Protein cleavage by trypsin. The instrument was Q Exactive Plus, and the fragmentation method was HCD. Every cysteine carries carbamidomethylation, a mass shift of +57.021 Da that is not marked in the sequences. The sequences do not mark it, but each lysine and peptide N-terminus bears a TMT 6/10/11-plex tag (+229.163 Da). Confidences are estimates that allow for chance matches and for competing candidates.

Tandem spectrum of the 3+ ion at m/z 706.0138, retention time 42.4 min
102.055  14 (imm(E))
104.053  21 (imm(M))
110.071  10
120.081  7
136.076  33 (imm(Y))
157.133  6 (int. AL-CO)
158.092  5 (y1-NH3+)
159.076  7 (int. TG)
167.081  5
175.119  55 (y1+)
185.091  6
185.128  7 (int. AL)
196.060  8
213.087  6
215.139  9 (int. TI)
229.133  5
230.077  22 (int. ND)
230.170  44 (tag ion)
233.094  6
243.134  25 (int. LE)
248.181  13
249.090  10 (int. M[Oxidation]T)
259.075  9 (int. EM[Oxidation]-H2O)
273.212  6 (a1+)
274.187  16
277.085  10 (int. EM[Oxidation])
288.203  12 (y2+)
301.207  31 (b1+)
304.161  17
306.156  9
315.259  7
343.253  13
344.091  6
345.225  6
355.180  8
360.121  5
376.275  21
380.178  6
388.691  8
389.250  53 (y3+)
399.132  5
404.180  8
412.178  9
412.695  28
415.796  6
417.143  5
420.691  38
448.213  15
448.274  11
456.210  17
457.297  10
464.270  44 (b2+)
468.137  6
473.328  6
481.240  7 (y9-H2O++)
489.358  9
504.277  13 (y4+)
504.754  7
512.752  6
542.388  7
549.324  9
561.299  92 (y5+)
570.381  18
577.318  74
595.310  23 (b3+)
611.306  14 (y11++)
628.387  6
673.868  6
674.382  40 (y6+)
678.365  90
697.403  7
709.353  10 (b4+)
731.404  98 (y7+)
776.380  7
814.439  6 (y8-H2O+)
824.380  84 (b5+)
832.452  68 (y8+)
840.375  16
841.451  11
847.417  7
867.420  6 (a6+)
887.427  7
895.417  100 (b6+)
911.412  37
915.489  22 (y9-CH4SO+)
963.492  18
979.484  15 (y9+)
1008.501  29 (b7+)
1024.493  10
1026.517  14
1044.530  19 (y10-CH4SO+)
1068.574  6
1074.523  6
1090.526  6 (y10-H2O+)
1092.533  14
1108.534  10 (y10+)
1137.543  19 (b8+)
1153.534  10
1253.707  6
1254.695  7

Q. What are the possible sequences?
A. AYMNDALEM[Oxidation]TGLGDTIR, 95%